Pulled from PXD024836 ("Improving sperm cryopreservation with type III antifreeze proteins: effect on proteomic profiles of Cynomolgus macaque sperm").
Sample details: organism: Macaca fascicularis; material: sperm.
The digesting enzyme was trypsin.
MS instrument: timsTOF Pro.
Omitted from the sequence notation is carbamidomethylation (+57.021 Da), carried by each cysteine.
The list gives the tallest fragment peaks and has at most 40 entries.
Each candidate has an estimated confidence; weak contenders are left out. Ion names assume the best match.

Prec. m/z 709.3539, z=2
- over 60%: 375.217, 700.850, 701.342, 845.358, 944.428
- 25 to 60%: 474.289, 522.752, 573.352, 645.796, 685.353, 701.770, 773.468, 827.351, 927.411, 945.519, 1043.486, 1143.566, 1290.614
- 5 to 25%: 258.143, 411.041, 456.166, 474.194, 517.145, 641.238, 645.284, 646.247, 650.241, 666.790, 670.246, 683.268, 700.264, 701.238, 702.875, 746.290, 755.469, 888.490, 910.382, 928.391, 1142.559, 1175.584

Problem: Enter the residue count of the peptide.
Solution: Length: 13 residues.

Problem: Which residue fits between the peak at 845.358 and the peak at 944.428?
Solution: The gap amounts to 99.070; the matching residue is valine (V) at residue mass 99.068.

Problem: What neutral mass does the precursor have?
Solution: That works out to 1416.693 Da: (m/z − 1.00728) × 2.

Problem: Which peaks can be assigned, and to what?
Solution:
| m/z | ion |
|---|---|
| 375.22 | y3 +VEK |
| 474.29 | y4 +V |
| 573.35 | y5 +V |
| 773.47 | y7 +TV |
| 888.49 | y8 +D |
| 945.52 | y9 +G |
| 1175.58 | y11 +DD |
| 746.29 | b7 |
| 845.36 | b8 +V |
| 944.43 | b9 +V |
| 1043.49 | b10 +V |
| 1142.56 | b11 +V |
| 258.14 | y2-18 |
| 755.47 | y7-18 |
| 456.17 | b4-17 |
| 827.35 | b8-18 |
| 927.41 | b9-17 |
| 700.85 | prec-17^2 |

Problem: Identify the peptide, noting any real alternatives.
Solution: KNDDGDTVVVVEK
Probability correct: 0.99
Lower-ranked matches: n/a

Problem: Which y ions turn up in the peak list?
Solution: y3, y4, y5, y7, y8, y9 and y11.

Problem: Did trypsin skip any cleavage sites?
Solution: 1 skipped, after K1.